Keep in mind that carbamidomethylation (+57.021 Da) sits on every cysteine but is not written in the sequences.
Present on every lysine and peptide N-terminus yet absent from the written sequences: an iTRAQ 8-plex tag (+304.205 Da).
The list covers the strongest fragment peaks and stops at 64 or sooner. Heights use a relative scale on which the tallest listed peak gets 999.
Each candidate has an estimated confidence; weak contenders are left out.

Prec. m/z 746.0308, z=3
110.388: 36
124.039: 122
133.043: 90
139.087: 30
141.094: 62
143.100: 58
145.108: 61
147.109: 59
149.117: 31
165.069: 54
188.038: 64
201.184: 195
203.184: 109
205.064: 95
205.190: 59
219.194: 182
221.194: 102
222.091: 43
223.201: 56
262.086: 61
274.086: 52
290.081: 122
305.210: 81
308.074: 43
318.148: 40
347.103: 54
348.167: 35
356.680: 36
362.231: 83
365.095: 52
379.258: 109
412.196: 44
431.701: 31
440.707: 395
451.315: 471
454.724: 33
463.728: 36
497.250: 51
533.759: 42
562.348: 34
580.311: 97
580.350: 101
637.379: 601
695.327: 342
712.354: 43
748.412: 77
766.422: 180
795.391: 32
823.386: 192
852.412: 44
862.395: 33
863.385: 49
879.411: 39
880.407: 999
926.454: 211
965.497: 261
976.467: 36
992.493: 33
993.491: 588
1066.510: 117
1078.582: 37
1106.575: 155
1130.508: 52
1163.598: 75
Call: GW[Dioxidation]DQGLLGM[Oxidation]CEGEK - good, 90%
PTMs: dioxidation on W2 and oxidation on M9; Formula: C80[13C]14H150N24[15N]2O32S2; Precursor error: -2.5 ppm; Explained intensity: 69%; Bond coverage: 11 of 13; Neutral mass: 2235.071 Da
Annotation:
  451.315 y(1)
  637.379 y(3)
  766.422 y(4)
  926.454 y(5)
  463.728 y(5)^2
  1130.508 y(7)
  362.231 b(1)
  695.327 b(3)
  823.386 b(4)
  880.407 b(5)
  993.491 b(6)
  1106.575 b(7)
  1163.598 b(8)
  562.348 y(2)-18
  748.412 y(4)-18
  454.724 y(5)-18^2
  1066.510 y(7)-64
  862.395 b(5)-18
  863.385 b(5)-17
  976.467 b(6)-17
  795.391 a(4)
  852.412 a(5)
  965.497 a(6)
  1078.582 a(7)
  205.064 int GM[Oxidation]
  262.086 int CE-28
  290.081 int CE
  308.074 int M[Oxidation]C
  318.148 int LGM[Oxidation]
  347.103 int CEG
  365.095 int GM[Oxidation]C
  133.043 C(cam) immonium
  305.210 cleaved tag

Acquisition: Species sampled: Rattus rattus. Conditions of this sample: material: INS-1E insulinoma cells; strain: INS-1E. enzyme=trypsin. MS/MS on LTQ Orbitrap Velos, fragmentation by HCD.